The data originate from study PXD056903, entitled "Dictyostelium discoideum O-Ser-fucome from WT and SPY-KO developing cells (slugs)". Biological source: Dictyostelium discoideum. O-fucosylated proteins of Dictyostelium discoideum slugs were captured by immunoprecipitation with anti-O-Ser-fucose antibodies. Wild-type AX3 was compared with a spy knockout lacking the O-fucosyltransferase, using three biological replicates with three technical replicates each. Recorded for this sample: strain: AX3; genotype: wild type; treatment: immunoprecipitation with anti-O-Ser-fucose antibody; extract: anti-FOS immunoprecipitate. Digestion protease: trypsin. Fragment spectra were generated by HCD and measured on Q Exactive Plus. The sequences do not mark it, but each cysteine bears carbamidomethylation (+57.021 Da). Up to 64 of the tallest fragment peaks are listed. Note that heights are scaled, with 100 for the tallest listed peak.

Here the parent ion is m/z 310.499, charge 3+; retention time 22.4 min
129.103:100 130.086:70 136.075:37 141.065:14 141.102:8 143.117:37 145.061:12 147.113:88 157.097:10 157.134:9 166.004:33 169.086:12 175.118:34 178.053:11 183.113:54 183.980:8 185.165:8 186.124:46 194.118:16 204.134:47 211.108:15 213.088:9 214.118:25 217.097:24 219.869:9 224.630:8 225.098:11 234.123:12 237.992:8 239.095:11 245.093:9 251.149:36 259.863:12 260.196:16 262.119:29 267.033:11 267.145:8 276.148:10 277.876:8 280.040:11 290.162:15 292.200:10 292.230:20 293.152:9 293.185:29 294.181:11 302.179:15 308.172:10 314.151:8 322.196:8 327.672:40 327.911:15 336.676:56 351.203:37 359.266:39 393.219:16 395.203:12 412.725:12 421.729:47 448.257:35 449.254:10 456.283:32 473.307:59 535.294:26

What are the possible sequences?
SGLHSPFGK, probability 99%

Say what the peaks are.
y1-H2O+ 129.103 | y1-NH3+ 130.086 | b2+ 145.061 | y1+ 147.113 | y2-H2O+ 186.124 | y2+ 204.134 | y4++ 224.630 | int(GLH) 308.172 | y6-H2O++ 327.672 | y6++ 336.676 | y3+ 351.203 | y7++ 393.219 | b4+ 395.203 | y8-H2O++ 412.725 | y8++ 421.729 | y4+ 448.257

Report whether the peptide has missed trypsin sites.
There are none.

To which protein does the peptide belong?
Uncharacterized protein (DDB_G0267804, Q55G58), residues 272 to 280.

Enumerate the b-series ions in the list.
b2 and b4.

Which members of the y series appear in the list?
y1, y2, y3, y4, y6, y7 and y8.